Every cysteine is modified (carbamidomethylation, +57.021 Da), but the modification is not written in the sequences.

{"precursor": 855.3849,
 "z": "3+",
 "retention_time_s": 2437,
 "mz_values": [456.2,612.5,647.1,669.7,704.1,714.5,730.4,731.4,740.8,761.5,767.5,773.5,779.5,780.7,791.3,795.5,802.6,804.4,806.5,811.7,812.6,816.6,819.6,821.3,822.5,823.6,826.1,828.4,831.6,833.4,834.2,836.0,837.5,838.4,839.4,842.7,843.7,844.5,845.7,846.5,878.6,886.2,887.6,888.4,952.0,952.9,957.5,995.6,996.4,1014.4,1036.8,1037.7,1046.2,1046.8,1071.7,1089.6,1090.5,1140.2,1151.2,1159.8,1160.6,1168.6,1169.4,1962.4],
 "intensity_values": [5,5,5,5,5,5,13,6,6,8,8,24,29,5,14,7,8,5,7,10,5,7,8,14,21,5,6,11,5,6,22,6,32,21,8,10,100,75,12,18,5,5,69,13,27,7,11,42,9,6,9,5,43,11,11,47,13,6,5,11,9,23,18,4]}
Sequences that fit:
* VEGTSTSESPPTM[Oxidation]RQDDGNIAEAR: 0.99
Modified residues: oxidation on M13; Elemental formula: C101H166N32O44S; Precursor error: -5.0 ppm; Precursor neutral mass: 2563.133 Da; Order not fixed by the main ion series: P11-D17, G18-R24
Identified fragments: 730.4 = y7; 795.5 = y14^2; 843.7 = y15^2; 887.6 = y16^2; 952.0 = y17^2; 995.6 = y18^2; 1046.2 = y19^2; 1089.6 = y20^2; 1140.2 = y21^2; 1168.6 = y22^2; 779.5 = y22^3; 822.5 = y23^3; 791.3 = b8; 828.4 = y8-NH3; 456.2 = b5-H2O; 957.5 = b10-H2O; 1151.2 = b22-H2O^2; 773.5 = y22-H2O^3 or b8-H2O; 1159.8 = y22-H2O^2 or b22^2; 731.4 = y7+i

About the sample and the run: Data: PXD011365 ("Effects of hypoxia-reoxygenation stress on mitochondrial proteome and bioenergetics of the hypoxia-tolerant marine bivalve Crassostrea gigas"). The biological source of the sample is Magallana gigas. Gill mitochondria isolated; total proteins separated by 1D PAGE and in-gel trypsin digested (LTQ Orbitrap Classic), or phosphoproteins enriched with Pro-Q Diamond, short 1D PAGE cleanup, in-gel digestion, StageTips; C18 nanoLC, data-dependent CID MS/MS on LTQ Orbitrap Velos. Enzyme: trypsin. Dissociation method: CID. Fragments were measured at unit resolution, so match them within 0.5 m/z.